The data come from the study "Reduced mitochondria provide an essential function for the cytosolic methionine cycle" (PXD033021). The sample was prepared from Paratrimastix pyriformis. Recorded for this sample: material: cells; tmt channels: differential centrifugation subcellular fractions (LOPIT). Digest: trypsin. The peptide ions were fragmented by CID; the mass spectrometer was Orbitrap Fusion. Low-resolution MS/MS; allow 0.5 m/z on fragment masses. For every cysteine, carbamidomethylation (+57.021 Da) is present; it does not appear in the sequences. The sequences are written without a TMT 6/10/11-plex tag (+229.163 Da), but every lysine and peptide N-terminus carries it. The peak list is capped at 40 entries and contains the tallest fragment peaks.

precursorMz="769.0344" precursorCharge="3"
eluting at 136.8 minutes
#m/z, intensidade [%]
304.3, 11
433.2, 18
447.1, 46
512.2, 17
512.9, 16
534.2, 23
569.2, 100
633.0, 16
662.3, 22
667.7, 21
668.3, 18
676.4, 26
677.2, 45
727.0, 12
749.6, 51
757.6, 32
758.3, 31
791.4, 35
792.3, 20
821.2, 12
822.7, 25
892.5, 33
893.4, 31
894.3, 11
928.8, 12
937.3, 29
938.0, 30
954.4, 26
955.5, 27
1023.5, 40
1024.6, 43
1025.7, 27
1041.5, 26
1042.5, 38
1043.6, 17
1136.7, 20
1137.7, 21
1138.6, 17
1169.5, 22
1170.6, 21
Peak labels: 304.3 [y2], 433.2 [y3], 534.2 [y4], 569.2 [b8²⁺], 633.0 [b9²⁺ or y10-H2O²⁺], 662.3 [y5], 676.4 [b10²⁺], 791.4 [y6], 792.3 [y6 M+1], 822.7 [b12²⁺], 892.5 [b6], 937.3 [b14²⁺ or y7-NH3], 954.4 [y7], 1023.5 [b7], 1041.5 [y8], 1136.7 [b8], 1169.5 [y9]
Top candidate: IDAYEAMIQSYEQTEER (prob. 0.99)
Modified residues: only the fixed ones; Molecular formula: C96[13C]4H154N23[15N]O36S; Calculated monoisotopic mass: 2304.0783 Da; Intensity explained: 45%; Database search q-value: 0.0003; Source protein: Dynein heavy chain 8 (PAPYR_5947, A0ABQ8ULL9); Residues: 577-593